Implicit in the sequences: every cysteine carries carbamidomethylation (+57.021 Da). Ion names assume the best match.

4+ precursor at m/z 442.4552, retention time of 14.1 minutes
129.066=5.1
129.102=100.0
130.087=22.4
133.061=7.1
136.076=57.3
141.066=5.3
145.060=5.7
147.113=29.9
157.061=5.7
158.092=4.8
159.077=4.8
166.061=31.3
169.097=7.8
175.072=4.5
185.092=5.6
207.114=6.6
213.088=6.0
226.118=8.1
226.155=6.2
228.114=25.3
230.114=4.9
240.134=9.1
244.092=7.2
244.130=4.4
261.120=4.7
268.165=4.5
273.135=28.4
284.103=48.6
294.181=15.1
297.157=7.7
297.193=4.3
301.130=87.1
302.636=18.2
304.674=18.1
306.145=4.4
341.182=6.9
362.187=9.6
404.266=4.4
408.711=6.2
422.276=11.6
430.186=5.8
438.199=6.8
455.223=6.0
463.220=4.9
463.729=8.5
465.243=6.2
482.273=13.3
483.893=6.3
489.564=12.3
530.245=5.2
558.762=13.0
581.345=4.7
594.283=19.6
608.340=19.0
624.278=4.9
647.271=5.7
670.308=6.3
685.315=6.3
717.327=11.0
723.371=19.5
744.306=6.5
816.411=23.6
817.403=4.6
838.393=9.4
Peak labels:
147.113  y1 +K
294.181  y2 +F
422.276  y3 +K
608.340  y5 +GE
304.674  y5 2+
723.371  y6 +N(+0.98)
362.187  y6 2+
838.393  y7 +D
463.220  y8 2+ +S
685.315  y12 2+
489.564  y13 3+ +P
301.130  b2 +YH
129.102  y1-H2O
130.087  y1-NH3
404.266  y3-H2O
624.278  b5-NH3
273.135  a2
438.199  parent-NH3 4+
157.061  int(SS-H2O)
175.072  int(SS)
185.092  int(PD-CO)
213.088  int(PD)
244.130  int(DK)
341.182  int(PDK)
455.223  int(PDKN)
136.076  immonium Y
Candidate sequences: {"YHPDKNSSDN(+0.98)GEKFK": "99%"}
Mods: deamidation on N10 | Calculated mass: 1765.7907 Da | Backbone bonds with an ion: 9 of 14 | Source protein: DnaJ subfamily A (EmuJ_000101800, A0A087VYQ3) | Species: Echinococcus multilocularis | Observed mass: 1765.792 Da | Residues the ladder does not order: Y1-H2, D4-S7, G11-E12

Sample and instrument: Species of origin: Echinococcus multilocularis. Recorded for this sample: material: metacestode vesicle tissue; method: nanoLC C18, Q Exactive, data-dependent label-free. Proteins were digested with trypsin. For these spectra the fragmentation method was HCD.